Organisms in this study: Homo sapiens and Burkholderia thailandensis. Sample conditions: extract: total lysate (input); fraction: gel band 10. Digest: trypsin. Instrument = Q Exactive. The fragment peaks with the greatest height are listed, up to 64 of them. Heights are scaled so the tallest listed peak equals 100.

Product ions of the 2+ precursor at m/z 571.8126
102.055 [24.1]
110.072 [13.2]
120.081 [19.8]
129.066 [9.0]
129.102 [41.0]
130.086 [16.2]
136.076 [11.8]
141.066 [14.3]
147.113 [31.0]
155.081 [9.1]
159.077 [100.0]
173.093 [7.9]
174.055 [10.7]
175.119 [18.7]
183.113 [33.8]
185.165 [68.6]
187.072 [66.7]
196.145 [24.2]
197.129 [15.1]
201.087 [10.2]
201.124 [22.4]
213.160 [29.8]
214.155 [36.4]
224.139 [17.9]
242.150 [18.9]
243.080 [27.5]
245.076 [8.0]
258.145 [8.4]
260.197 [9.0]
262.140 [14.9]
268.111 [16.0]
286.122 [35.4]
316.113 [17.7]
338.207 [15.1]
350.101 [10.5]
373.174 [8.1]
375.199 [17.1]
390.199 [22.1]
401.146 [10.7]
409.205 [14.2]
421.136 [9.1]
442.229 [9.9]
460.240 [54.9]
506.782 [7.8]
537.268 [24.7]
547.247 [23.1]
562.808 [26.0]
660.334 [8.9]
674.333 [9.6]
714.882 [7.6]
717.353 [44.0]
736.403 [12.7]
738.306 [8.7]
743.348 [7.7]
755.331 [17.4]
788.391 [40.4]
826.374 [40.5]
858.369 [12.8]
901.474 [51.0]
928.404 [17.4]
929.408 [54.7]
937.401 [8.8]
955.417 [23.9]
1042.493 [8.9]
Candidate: QILAGLGDAER (0.99)
Formula: C48H83N15O17 | Matched intensity: 25% | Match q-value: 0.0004 | Source protein: Anti sigma-E RseA, N-terminal domain protein (C7S16_1534, A0AAW9D649) | Residues: 17-27
What each peak is: 901.47 -> y(9), 717.35 -> y(7), 788.39 -> y(8), 214.16 -> a(2), 562.81 -> precursor-H2O^2, 102.06 -> E immonium, 547.25 -> y(5), 242.15 -> b(2), 175.12 -> y(1), 224.14 -> b(2)-H2O, 316.11 -> internal DAE, 375.20 -> y(3), 338.21 -> b(3)-NH3, 660.33 -> y(6)